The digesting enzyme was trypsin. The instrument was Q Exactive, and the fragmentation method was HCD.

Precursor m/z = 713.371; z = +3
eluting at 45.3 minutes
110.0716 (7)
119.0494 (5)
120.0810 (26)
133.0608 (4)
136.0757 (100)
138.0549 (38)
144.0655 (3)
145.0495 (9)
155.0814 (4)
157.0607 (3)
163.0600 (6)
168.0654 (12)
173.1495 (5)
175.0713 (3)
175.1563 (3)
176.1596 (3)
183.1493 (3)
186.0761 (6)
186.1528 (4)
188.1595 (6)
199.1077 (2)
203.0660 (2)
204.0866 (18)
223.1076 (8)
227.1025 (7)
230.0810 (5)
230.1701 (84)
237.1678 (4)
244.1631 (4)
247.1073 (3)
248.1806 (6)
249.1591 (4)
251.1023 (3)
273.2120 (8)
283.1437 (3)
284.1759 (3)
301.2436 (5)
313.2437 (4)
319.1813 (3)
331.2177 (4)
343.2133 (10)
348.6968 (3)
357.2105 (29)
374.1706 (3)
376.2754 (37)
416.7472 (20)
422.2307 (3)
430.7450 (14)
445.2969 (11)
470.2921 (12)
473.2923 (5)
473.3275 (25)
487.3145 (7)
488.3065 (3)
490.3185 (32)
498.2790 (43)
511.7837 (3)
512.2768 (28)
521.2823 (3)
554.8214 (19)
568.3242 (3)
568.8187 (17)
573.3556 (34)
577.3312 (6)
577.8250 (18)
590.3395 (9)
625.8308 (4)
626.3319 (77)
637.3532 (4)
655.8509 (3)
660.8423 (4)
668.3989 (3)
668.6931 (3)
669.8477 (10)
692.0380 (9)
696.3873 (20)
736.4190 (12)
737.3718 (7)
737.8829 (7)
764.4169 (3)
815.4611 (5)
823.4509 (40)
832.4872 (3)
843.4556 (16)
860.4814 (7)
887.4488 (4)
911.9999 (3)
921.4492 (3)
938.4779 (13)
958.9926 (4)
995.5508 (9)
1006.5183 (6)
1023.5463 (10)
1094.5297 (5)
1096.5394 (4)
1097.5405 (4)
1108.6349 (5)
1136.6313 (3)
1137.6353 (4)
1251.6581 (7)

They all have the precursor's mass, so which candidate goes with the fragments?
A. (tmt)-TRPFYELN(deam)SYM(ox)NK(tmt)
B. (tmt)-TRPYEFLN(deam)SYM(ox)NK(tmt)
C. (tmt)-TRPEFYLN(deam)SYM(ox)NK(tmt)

Answer: C
Matched ions (b and y): 15 for A, 15 for B and 18 for C.

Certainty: 99%
Peak identities: Imm-F = 120.0810, Imm-Y = 136.0757, internal N(deam)S-CO = 175.0713, internal PE-CO = 199.1077, internal N(deam)S = 203.0660, internal SY-CO = 223.1076, internal PE = 227.1025, tag ion = 230.1701, b2++ = 244.1631, internal SY = 251.1023, b3-NH3++ = 284.1759, y3++ = 319.1813, b1+ = 331.2177, b4-NH3++ = 348.6968, b4++ = 357.2105, internal PEF = 374.1706, y1+ = 376.2754, b5-NH3++ = 422.2307, b5++ = 430.7450, b2-NH3+ = 470.2921, y2-NH3+ = 473.2923, b2+ = 487.3145, y2+ = 490.3185, b6++ = 512.2768, b7++ = 568.8187, y3-CH4SO+ = 573.3556, b8++ = 626.3319, y3+ = 637.3532, b9-H2O++ = 660.8423, b9++ = 669.8477, prec-CH4SO+++ = 692.0380, b4-NH3+ = 696.3873, y4-CH4SO+ = 736.4190, y5-CH4SO+ = 823.4509, a5+ = 832.4872, b5-NH3+ = 843.4556, b5+ = 860.4814, y5+ = 887.4488, y6-CH4SO+ = 938.4779, a6+ = 995.5508, b6-NH3+ = 1006.5183, b6+ = 1023.5463, y7-H2O+ = 1097.5405, a7+ = 1108.6349, b7+ = 1136.6313, b7+ isotope = 1137.6353, b8+ = 1251.6581